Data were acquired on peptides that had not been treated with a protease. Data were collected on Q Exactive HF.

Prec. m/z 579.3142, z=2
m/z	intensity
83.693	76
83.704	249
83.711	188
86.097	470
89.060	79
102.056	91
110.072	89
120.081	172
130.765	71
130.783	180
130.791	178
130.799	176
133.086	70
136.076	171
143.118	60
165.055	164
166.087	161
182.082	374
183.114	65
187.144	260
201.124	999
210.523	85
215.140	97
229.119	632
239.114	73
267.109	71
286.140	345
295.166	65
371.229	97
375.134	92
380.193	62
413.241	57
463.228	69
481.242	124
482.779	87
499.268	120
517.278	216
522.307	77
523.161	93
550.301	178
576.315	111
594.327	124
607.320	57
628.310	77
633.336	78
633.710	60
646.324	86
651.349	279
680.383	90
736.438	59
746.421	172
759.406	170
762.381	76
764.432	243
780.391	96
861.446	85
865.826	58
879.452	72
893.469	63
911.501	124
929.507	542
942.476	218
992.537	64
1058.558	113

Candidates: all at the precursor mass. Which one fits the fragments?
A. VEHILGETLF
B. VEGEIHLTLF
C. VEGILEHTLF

Choice C, VEGILEHTLF. Count the b and y ions that match: 6 for A, 7 for B and 10 for C.

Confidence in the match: 99%
Interpreted peaks: Imm-L/I 86.097; Imm-E 102.056; Imm-H 110.072; Imm-F 120.081; y1 166.087; internal TL-CO 187.144; a2 201.124; internal TL 215.140; b2 229.119; internal HT 239.114; internal EH 267.109; b3 286.140; internal LEH 380.193; internal EGIL 413.241; internal LEHT 481.242; y4-H2O 499.268; y4 517.278; y5-H2O 628.310; y5 646.324; y6 759.406; b8-H2O 861.446; b8 879.452; y8-H2O 911.501; y8 929.507; b9 992.537; y9 1058.558